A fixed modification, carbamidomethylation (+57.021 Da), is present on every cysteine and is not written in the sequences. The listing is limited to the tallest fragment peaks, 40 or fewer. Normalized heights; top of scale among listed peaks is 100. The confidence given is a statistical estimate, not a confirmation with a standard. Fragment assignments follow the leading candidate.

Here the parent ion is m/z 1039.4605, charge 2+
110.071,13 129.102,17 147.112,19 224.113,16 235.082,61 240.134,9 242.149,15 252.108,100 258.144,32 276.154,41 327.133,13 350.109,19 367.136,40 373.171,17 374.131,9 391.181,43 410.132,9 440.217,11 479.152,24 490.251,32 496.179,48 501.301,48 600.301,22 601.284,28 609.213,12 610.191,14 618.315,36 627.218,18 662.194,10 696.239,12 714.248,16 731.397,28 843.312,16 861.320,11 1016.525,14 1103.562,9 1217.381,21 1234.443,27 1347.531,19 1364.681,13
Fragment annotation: y1 +K (147.11), y2 +E (276.15), y3 +D (391.18), y4 +V (490.25), y5 +Q (618.32), y6 +I (731.40), y9 +GDI (1016.53), y10 +S (1103.56), y12 +FN (1364.68), b2 +NH (252.11), b3 +D (367.14), b4 +E (496.18), b5 +M (627.22), b6 +S (714.25), b7 +F (861.32), b11 (1234.44), b12 +I (1347.53), y1-H2O (129.10), y2-H2O (258.14), y3-H2O (373.17), y5-H2O (600.30), y5-NH3 (601.28), b2-NH3 (235.08), b3-NH3 (350.11), b4-NH3 (479.15), b5-H2O (609.21), b5-NH3 (610.19), b6-H2O (696.24), b7-H2O (843.31), a2 (224.11), internal IQ (242.15), internal NSGD (374.13), immonium H (110.07)
Call: NHDEMSFNSGDIIQVDEK
Assignment confidence: 99%
Close rivals: n/a
Chemical formula: C86H132N24O34S; Mass error: +0.3 ppm; Matched intensity: 87%; Cleavages seen: 15 of 17; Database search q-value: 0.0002

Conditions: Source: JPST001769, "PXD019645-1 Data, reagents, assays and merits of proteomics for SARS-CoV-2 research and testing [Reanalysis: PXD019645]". Peptides were generated by digestion with trypsin. Instrument: Orbitrap Fusion Lumos.